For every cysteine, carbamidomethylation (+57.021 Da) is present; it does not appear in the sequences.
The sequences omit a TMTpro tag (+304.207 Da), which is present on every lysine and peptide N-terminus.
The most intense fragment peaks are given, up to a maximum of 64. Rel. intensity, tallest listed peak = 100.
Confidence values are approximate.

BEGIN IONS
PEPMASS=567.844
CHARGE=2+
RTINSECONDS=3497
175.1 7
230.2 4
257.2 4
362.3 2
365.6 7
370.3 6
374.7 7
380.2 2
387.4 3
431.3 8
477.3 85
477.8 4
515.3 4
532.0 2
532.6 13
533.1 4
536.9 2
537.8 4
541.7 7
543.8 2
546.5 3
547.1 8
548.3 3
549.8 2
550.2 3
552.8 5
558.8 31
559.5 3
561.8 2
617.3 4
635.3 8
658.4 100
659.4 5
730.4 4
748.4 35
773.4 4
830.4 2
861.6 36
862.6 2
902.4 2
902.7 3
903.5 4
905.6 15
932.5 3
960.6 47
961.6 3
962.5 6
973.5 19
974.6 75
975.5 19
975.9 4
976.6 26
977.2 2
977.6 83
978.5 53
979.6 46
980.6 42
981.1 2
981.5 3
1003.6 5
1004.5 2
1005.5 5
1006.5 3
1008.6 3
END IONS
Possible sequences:
- GDASILVR [65%]
- GDASLIVR [30%]
I/L variants: identical fragment masses.
Observed mass: 1133.673 Da
Fragment annotation (best match): y6+ at 658.4 | b2+ at 477.3 | b7+ at 960.6 | b6+ at 861.6 | b5+ at 748.4 | precursor-H2O++ at 558.8 | b4+ at 635.3 | y1+ at 175.1 | y3-NH3+ at 370.3 | y6+ M+1 at 659.4 | y2-NH3+ at 257.2 | b5-H2O+ at 730.4 | y7+ at 773.4 | b4-H2O+ at 617.3 | b3+ at 548.3 | b7+ M+1 at 961.6 | b1+ at 362.3 | b6+ M+1 at 862.6

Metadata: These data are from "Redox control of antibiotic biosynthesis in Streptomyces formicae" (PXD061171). Organism(s): Streptomyces formicae. Sample conditions: material: whole-cell biomass; medium: SFM agar; time: 5 days growth. Enzyme used for proteolysis: trypsin. The mass spectrometer used was Orbitrap Eclipse, with CID as the fragmentation method. Low-resolution MS/MS; allow 0.5 m/z on fragment masses.